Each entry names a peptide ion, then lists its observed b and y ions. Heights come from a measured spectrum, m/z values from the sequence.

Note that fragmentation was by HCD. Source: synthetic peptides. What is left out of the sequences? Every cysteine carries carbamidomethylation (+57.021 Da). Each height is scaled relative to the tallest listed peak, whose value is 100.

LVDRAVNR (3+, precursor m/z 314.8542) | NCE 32
175.119,59 <y1>
289.162,14 <y2>
308.188,67 <y5^2+>
365.701,42 <y6^2+>
388.230,16 <y3>
415.236,100 <y7^2+>
459.267,53 <y4>
555.325,3 <b5>

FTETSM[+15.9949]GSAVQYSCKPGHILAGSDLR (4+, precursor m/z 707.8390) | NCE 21
249.123,58 <b2>
288.203,67 <y2>
378.166,8 <b3>
479.214,17 <b4>
547.283,17 <y5>
601.305,8 <y16^3+>
618.321,25 <y6>
699.984,17 <b19^3+>
706.025,33 <y20^3+>
731.405,25 <y7>
755.037,25 <y21^3+>
755.893,25 <y14^2+>
784.047,50 <y22^3+>
817.730,67 <y23^3+>
837.425,33 <y15^2+>
847.718,25 <b24^3+>
860.744,100 <y24^3+>
894.427,17 <y25^3+>
901.454,17 <y16^2+>

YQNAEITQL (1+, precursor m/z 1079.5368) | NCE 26
260.160,8 <y2>
292.129,28 <b2>
361.208,16 <y3>
406.172,26 <b3>
474.292,8 <y4>
477.209,36 <b4>
603.335,9 <y5>
606.252,100 <b5>
719.336,81 <b6>
788.415,10 <y7>
820.384,39 <b7>
948.442,39 <b8>

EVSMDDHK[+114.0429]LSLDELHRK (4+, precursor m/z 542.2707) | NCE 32
147.113,7 <y1>
185.124,2 <y4^3+>
220.640,14 <y3^2+>
229.118,12 <b2>
277.182,25 <y4^2+>
303.214,16 <y2>
316.150,5 <b3>
341.703,24 <y5^2+>
399.217,13 <y6^2+>
440.273,56 <y3>
455.759,12 <y7^2+>
457.219,10 <b11^3+>
497.279,15 <y11^3+>
499.275,28 <y8^2+>
535.622,20 <y12^3+>
553.357,33 <y4>
555.817,31 <y9^2+>
573.964,77 <y13^3+>
617.644,38 <y14^3+>
628.782,8 <b10^2+>
646.655,100 <y15^3+>
676.886,16 <y10^2+>
679.678,3 <y16^3+>
682.399,29 <y5>
742.838,3 <b12^2+>
745.415,17 <y11^2+>
797.426,47 <y6>
802.929,8 <y12^2+>
860.442,34 <y13^2+>
910.510,12 <y7>
925.963,3 <y14^2+>
969.479,3 <y15^2+>
997.543,22 <y8>
1110.627,7 <y9>

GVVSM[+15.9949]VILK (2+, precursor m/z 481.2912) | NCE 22
147.113,9 <y1>
157.097,40 <b2>
256.166,17 <b3>
260.197,10 <y2>
343.198,2 <b4>
353.712,1 <y6^2+>
373.281,3 <y3>
403.246,86 <y7^2+>
452.780,1 <y8^2+>
472.349,3 <y4>
589.301,3 <b6>
619.385,11 <y5>
702.385,6 <b7>
706.417,79 <y6>
805.485,100 <y7>
815.470,6 <b8>

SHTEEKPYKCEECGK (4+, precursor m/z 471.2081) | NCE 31
147.113,5 <y1>
204.134,5 <y2>
225.098,46 <b2>
326.146,8 <b3>
364.165,12 <y3>
390.835,38 <y9^3+>
391.644,4 <y6^2+>
420.861,2 <b10^3+>
433.534,2 <y10^3+>
455.188,14 <b4>
455.691,6 <y7^2+>
476.548,2 <y11^3+>
486.725,3 <b8^2+>
493.208,8 <y4>
537.223,16 <y8^2+>
553.245,31 <y13^3+>
579.240,3 <b14^3+>
584.231,18 <b5>
585.750,100 <y9^2+>
598.931,5 <y14^3+>
622.250,9 <y5>
649.797,4 <y10^2+>
712.326,5 <b6>
714.318,7 <y11^2+>
778.840,2 <y12^2+>
782.281,15 <y6>
910.376,10 <y7>
1073.439,4 <y8>
1170.492,4 <y9>

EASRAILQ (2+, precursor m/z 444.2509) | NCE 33
147.076,100 <y1>
260.160,27 <y2>
515.257,15 <b5>
628.341,46 <b6>
687.415,44 <y6>
741.425,33 <b7>
758.452,42 <y7>

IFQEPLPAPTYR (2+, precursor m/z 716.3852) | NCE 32
175.119,2 <y1>
261.160,10 <b2>
352.690,6 <y6^2+>
389.218,14 <b3>
457.758,2 <y8^2+>
518.261,5 <b4>
536.283,9 <y4>
607.320,2 <y5>
615.314,1 <b5>
704.373,38 <y6>
817.457,4 <y7>
914.509,100 <y8>
1043.552,17 <y9>
1171.611,8 <y10>
1318.679,1 <y11>

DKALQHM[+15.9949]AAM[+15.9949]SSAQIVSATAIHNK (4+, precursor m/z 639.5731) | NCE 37
131.081,12 <y2^2+>
147.113,18 <y1>
244.129,24 <b2>
261.156,26 <y2>
315.166,13 <b3>
328.164,10 <b9^3+>
377.176,12 <b10^3+>
398.215,74 <y3>
491.742,19 <b9^2+>
511.299,17 <y4>
565.260,25 <b10^2+>
582.336,24 <y5>
608.776,30 <b11^2+>
652.292,21 <b12^2+>
687.811,34 <b13^2+>
751.840,67 <b14^2+>
754.421,23 <y7>
808.382,21 <b15^2+>
841.453,100 <y8>
911.440,17 <b8>
940.521,32 <y9>
982.477,14 <b9>
1053.605,10 <y10>